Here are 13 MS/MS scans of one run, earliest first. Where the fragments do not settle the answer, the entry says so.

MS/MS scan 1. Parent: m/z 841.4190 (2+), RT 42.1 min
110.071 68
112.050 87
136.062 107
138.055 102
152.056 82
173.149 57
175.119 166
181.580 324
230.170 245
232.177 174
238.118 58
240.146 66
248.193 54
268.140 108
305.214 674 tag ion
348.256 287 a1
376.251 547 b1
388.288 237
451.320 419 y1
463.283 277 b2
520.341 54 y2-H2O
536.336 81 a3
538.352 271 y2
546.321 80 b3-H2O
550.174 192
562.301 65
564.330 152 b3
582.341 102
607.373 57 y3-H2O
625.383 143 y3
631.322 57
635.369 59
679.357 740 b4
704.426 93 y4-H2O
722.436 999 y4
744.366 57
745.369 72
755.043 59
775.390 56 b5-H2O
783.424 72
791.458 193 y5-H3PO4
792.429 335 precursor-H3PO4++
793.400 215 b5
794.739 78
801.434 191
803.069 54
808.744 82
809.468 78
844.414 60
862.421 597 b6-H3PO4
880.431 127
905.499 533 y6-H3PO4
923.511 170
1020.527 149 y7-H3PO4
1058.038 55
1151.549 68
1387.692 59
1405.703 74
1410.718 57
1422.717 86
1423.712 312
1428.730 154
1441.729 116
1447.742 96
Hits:
#1 [+304.2071]-ASTDNS[+79.9663]PSSK[+304.2071]	0.98
Calculated monoisotopic mass: 1680.8217 Da; Precursor error: +1.0 ppm; Species: Homo sapiens; Measured neutral mass: 1680.823 Da

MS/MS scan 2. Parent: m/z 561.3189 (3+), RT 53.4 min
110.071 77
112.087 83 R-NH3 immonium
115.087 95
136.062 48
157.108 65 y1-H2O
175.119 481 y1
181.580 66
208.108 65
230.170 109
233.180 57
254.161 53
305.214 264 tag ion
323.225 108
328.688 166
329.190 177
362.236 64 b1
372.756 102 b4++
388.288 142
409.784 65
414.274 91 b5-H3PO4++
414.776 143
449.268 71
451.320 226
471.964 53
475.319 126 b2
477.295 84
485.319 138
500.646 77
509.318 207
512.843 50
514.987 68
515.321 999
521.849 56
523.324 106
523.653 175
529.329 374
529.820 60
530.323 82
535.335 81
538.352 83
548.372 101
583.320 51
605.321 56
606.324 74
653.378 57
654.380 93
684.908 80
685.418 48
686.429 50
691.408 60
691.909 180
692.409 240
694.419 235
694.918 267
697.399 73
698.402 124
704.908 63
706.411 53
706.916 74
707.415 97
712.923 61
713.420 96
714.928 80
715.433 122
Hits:
#1 [+304.2071]-GILRT[+79.9663]PDTIRR	0.50
#2 [+304.2071]-GILRTPDT[+79.9663]IRR	0.40
The peaks do not settle the modification site.
Species: Homo sapiens; Measured neutral mass: 1680.935 Da

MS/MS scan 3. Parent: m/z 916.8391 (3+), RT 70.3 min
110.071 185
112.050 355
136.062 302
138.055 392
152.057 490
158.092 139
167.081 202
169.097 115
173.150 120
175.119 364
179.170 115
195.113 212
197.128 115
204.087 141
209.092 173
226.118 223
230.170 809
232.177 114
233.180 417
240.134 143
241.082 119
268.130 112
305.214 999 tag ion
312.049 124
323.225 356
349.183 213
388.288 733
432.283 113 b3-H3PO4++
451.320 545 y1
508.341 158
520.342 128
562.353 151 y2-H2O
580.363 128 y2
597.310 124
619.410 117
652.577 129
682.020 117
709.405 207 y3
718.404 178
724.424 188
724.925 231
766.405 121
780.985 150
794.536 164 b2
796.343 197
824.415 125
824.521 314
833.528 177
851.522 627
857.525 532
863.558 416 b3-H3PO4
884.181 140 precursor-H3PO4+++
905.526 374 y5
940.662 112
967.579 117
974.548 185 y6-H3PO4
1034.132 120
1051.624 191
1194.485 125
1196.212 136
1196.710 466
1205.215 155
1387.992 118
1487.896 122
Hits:
#1 [+304.2071]-GK[+304.2071]S[+79.9663]PVSK[+304.2071]S[+79.9663]PVEEK[+304.2071]	0.90
#2 [+304.2071]-GK[+304.2071]S[+79.9663]PVS[+79.9663]K[+304.2071]SPVEEK[+304.2071]	0.05
The peaks do not settle the modification site.
Calculated monoisotopic mass: 2747.5018 Da; Precursor error: -2.3 ppm; Species: Homo sapiens; Measured neutral mass: 2747.495 Da

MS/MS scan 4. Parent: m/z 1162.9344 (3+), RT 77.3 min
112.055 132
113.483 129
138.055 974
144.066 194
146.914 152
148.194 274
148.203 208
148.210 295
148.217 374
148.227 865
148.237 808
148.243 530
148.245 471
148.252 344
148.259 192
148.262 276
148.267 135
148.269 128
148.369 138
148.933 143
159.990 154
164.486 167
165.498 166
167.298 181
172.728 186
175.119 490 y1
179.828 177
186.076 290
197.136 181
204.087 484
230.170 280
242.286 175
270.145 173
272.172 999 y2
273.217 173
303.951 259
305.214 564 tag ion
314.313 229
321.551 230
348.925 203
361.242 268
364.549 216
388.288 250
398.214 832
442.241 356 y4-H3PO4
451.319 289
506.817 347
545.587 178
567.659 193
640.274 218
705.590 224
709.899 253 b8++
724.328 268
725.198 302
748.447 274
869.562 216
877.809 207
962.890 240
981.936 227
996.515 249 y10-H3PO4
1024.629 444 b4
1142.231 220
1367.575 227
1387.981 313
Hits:
#1 [+304.2071]-AK[+304.2071]TDHGAEIVYK[+304.2071]S[+79.9663]PVVSGDTS[+79.9663]PR	0.60
#2 [+304.2071]-AK[+304.2071]TDHGAEIVY[+79.9663]K[+304.2071]SPVVSGDTS[+79.9663]PR	0.20
The peaks do not settle the modification site.
Measured neutral mass: 3485.781 Da

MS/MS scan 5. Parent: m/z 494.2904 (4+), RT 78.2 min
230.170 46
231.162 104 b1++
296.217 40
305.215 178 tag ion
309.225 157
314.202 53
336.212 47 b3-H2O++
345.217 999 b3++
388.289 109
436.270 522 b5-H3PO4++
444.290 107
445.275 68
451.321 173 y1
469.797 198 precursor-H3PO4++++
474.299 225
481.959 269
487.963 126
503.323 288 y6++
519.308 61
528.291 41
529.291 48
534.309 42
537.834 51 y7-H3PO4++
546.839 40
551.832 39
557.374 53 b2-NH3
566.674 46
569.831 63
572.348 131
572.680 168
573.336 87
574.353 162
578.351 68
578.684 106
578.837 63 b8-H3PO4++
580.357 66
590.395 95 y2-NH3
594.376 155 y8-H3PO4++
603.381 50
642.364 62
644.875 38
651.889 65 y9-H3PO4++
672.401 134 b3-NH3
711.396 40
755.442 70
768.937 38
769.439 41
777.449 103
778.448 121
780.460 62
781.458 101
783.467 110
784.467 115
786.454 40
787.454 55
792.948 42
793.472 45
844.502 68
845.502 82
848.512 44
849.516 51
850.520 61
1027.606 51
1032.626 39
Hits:
#1 [+304.2071]-RIDIS[+79.9663]PSTLRK[+304.2071]	0.98
Calculated monoisotopic mass: 1973.1320 Da; Precursor error: +0.2 ppm; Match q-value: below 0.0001; Species: Homo sapiens; Measured neutral mass: 1973.132 Da

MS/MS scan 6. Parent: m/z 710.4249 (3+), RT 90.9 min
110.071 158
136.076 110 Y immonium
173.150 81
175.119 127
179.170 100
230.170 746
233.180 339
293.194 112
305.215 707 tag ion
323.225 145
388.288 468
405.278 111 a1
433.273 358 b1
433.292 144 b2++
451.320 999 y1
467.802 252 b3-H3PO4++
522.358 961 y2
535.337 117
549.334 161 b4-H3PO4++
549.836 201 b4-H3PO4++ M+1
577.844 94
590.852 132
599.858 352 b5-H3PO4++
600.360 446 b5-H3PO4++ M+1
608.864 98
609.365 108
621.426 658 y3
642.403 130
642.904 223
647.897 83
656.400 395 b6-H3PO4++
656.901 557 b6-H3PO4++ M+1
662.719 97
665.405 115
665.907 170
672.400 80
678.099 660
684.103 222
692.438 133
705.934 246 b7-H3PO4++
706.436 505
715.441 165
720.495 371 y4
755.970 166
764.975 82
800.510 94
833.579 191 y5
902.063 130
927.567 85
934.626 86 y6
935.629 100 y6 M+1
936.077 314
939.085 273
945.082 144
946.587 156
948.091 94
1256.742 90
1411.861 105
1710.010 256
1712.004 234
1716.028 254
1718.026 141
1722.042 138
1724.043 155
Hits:
#1 [+304.2071]-QK[+304.2071]S[+79.9663]YTLVVAK[+304.2071]	0.99
Calculated monoisotopic mass: 2128.2479 Da; Precursor error: +2.3 ppm; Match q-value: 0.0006; Species: Homo sapiens; Measured neutral mass: 2128.253 Da

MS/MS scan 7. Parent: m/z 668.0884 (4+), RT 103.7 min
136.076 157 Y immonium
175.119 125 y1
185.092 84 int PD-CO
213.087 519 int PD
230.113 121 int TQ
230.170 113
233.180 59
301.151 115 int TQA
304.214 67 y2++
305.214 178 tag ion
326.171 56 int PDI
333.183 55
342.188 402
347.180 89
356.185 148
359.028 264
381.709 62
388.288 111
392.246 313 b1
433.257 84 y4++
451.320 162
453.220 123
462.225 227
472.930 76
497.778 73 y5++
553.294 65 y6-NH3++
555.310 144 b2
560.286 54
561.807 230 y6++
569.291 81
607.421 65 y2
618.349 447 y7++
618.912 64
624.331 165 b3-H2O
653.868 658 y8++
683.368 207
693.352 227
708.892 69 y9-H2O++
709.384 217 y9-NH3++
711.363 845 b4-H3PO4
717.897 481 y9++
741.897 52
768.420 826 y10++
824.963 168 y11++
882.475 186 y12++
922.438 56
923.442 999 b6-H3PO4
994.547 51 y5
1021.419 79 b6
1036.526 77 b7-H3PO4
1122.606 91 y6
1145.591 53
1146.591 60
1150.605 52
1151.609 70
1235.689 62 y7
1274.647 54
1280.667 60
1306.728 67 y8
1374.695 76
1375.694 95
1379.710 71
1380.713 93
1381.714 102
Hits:
#1 [+304.2071]-SYSS[+79.9663]PDITQAIQEEEK[+304.2071]R	0.50
#2 [+304.2071]-SYS[+79.9663]SPDITQAIQEEEK[+304.2071]R	0.45
The peaks do not settle the modification site.
Species: Homo sapiens; Measured neutral mass: 2668.324 Da

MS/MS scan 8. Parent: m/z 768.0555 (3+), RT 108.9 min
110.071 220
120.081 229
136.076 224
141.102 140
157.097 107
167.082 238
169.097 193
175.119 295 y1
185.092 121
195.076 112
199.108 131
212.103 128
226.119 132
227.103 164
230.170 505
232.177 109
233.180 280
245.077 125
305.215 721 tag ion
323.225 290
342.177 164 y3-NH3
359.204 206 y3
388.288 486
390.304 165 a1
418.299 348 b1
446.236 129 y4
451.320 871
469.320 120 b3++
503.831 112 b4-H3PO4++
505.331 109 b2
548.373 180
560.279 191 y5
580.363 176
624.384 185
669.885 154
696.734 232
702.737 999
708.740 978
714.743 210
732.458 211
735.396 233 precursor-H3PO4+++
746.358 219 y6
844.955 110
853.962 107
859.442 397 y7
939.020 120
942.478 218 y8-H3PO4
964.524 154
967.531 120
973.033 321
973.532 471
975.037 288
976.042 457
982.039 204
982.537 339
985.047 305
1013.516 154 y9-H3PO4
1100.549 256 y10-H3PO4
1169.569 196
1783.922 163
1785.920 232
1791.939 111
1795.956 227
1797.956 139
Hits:
#1 [+304.2071]-LSK[+304.2071]S[+79.9663]SAT[+79.9663]LWNSPSR	0.98
Calculated monoisotopic mass: 2301.1417 Da; Precursor error: +1.3 ppm; Species: Homo sapiens; Measured neutral mass: 2301.145 Da

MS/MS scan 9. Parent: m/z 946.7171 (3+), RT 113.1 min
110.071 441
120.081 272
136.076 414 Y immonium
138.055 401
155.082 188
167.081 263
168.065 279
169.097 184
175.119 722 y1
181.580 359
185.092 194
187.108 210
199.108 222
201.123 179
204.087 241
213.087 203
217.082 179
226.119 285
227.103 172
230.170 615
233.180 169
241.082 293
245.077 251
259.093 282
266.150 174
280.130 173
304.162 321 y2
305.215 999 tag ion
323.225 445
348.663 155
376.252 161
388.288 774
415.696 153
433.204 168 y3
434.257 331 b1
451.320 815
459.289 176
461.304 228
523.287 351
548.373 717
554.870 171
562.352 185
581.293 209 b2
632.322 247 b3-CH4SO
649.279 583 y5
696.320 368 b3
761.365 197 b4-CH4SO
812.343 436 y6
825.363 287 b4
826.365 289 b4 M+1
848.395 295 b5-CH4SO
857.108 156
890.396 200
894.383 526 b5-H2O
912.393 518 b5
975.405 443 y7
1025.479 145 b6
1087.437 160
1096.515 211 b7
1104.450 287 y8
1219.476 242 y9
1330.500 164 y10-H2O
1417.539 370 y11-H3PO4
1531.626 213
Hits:
#1 [+304.2071]-EM[+15.9949]DESLANLS[+79.9663]EDEYYSEEER	0.99
Calculated monoisotopic mass: 2837.1435 Da; Precursor error: -4.9 ppm; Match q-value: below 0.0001; Species: Homo sapiens; Measured neutral mass: 2837.129 Da

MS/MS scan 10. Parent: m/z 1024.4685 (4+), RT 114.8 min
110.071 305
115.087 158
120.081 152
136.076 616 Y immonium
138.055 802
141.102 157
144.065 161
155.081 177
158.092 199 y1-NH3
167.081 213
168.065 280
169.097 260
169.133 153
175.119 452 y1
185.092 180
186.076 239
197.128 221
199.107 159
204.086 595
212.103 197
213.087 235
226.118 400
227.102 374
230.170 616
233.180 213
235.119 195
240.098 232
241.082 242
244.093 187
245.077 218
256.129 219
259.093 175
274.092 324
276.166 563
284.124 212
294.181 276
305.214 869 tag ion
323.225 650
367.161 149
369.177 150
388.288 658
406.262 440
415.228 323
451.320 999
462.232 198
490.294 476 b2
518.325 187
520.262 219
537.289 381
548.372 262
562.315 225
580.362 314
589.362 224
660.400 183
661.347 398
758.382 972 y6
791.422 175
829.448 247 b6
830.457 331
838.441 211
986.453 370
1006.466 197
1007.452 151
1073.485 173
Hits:
#1 [+304.2071]-GQPGNAY[+79.9663]DGAGQPSAAYLSM[+15.9949]SQGAVANANSTPPPYER	0.40
#2 [+304.2071]-GQPGNAYDGAGQPSAAY[+79.9663]LSM[+15.9949]SQGAVANANSTPPPYER	0.15
The peaks do not settle the modification site.
Measured neutral mass: 4093.845 Da

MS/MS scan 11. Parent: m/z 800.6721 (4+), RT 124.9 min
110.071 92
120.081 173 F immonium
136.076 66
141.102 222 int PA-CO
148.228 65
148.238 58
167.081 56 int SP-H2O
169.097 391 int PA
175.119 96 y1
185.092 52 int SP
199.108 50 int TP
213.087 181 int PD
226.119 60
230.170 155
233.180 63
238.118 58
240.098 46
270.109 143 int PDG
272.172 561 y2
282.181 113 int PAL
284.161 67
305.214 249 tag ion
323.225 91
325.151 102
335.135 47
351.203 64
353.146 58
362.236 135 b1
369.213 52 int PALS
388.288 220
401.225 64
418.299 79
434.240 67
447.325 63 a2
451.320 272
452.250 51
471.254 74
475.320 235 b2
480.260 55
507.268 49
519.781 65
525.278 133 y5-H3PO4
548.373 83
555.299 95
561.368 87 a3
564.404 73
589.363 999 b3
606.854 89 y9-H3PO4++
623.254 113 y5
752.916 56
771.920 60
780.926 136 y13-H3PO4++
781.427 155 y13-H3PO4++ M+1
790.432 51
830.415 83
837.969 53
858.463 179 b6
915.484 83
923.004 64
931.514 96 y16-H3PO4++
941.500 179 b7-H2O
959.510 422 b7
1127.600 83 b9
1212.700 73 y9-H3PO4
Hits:
#1 [+304.2071]-GLNPDGTPALSTLGGFSPASK[+304.2071]PSS[+79.9663]PR	0.80
#2 [+304.2071]-GLNPDGTPALSTLGGFSPASK[+304.2071]PS[+79.9663]SPR	0.05
The peaks do not settle the modification site.
Species: Homo sapiens; Measured neutral mass: 3198.659 Da

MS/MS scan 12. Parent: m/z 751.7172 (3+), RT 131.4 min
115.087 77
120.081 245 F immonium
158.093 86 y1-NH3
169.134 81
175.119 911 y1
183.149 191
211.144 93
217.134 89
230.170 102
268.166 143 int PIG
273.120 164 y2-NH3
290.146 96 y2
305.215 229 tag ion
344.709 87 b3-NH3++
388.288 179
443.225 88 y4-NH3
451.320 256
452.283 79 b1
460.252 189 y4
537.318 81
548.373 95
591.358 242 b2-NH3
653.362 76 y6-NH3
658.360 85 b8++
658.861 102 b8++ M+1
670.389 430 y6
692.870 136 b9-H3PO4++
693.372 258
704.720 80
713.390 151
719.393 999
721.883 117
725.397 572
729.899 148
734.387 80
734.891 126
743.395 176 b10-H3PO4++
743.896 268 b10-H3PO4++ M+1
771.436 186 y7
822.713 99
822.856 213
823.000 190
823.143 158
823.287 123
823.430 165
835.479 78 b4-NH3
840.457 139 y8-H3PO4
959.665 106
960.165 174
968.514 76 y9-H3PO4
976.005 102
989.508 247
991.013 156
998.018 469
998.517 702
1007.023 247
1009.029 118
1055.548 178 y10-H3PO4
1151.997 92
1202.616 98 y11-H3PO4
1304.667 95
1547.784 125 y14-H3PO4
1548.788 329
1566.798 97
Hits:
#1 [+304.2071]-FRPFTFSQS[+79.9663]TPIGLDR	0.98
Calculated monoisotopic mass: 2252.1316 Da; Precursor error: -0.8 ppm; Species: Homo sapiens; Measured neutral mass: 2252.130 Da

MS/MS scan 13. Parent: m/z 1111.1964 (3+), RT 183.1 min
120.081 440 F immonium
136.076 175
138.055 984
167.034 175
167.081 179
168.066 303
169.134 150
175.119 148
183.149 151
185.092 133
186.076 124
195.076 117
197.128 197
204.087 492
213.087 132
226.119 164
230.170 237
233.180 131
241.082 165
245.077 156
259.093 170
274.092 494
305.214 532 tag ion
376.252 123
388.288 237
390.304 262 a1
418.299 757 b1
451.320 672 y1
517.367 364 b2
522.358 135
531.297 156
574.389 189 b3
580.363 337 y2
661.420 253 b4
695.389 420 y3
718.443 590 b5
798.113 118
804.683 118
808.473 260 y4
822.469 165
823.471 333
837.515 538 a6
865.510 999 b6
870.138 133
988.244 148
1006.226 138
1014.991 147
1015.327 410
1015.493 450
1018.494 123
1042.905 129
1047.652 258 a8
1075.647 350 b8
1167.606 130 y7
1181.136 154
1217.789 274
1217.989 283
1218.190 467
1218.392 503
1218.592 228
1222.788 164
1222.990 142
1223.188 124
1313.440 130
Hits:
#1 [+304.2071]-LVGSGFPLPS[+79.9663]S[+79.9663]DLDDSLTEEIDEK[+304.2071]	0.35
#2 [+304.2071]-LVGSGFPLPS[+79.9663]SDLDDS[+79.9663]LTEEIDEK[+304.2071]	0.35
#3 [+304.2071]-LVGSGFPLPSS[+79.9663]DLDDS[+79.9663]LTEEIDEK[+304.2071]	0.25
The peaks do not settle the modification site.
Species: Homo sapiens; Measured neutral mass: 3330.567 Da

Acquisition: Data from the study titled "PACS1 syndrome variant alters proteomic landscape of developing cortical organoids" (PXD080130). Species: Homo sapiens. Sample conditions: material: cortical organoids. Cleaved with trypsin. The mass spectrometer used was Orbitrap Fusion Lumos, with HCD as the fragmentation method.